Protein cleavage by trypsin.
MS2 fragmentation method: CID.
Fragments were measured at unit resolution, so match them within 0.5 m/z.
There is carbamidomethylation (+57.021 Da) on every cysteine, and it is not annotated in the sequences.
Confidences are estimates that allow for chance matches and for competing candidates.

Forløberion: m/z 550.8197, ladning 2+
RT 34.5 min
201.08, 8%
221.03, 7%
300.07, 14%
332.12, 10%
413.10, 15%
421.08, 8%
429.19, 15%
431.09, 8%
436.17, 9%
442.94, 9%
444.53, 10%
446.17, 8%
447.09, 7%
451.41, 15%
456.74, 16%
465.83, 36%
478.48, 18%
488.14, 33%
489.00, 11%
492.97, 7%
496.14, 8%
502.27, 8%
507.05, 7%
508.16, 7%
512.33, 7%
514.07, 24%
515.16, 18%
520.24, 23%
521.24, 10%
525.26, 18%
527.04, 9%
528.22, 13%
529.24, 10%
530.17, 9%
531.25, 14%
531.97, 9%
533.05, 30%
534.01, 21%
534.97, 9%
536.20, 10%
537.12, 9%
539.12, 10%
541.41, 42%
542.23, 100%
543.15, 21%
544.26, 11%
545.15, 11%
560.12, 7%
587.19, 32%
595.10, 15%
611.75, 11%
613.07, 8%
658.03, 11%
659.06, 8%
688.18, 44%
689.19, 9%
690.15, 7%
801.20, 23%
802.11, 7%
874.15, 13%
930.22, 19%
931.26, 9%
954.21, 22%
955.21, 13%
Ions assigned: b3 = 300.07 | b4 = 413.10 | y8(2+) = 465.83 | y4 = 488.14 | y4 isotope = 489.00 | b5-18 = 496.14 | b5 = 514.07 | precursor-18(2+) = 541.41 | y5 = 587.19 | b6-18 = 595.10 | b6 = 613.07 | y6 = 688.18 | y6 isotope = 689.19 | y7 = 801.20 | y7 isotope = 802.11 | y8 = 930.22 | y8 isotope = 931.26 | b9 = 954.21 | b9 isotope = 955.21
Putative peptide: AVELTVNQVK
Conf.: 99%
Elemental formula: C48H85N13O16
Share of listed intensity explained: 39%
Bonds covered: 6 of 9
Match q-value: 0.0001
Neutral mass: 1099.625 Da
Residues the ladder does not order: A1-V2, N7-V9